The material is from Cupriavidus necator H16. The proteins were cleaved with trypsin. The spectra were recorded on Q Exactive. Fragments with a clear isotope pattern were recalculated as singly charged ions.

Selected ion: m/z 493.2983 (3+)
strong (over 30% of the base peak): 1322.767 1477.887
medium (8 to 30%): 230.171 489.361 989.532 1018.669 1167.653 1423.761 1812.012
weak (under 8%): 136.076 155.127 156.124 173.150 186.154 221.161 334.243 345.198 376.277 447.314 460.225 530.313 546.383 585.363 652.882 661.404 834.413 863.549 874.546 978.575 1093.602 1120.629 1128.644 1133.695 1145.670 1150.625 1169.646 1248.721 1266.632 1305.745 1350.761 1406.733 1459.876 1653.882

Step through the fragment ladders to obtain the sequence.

The 3+ precursor at m/z 493.2983 corresponds to a neutral mass of 1476.873 Da.

The y-ion series, read from the C-terminus, with a start of 19.018 (water plus a proton):
y1 376.277: +357.259 = K(+229.16)
y2 489.361: +113.084 = L/I
y4 661.404: +172.043 = a mass that would fit D + G
y5 1018.669: +357.265 = K(+229.16)
y6 1133.695: +115.026 = D
Step from the final y ion to the whole peptide (MH+): 344.19 = D with the terminal +229.16

Start at 1.007 (a proton) and follow the b series from the N-terminus:
b1 345.198: +344.191 = D with the terminal +229.16
b2 460.225: +115.027 = D
b(n) 989.532: +529.307 = residues not identified by this step
From the last b ion up to MH+ less water: 470.34 = a mass that would fit K(+229.16) + L/I

Reading, N- to C-terminus: (tmt)-DDK(tmt)[172.043 Da]LK(tmt) (unresolved stretches are given as masses). Mass does not tell L from I, so L stands for either.

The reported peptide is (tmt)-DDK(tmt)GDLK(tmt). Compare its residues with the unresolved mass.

GD accounts for the 172.043 gap (calc. 172.048).
Its calculated mass is 1476.876 Da, and the precursor gives 1476.873.

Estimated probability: 99%
Matched peaks: 376.277 y1; 489.361 y2; 661.404 y4; 1018.669 y5; 1133.695 y6; 345.198 b1; 460.225 b2; 989.532 b5; 1477.887 precursor; 230.171 whole tag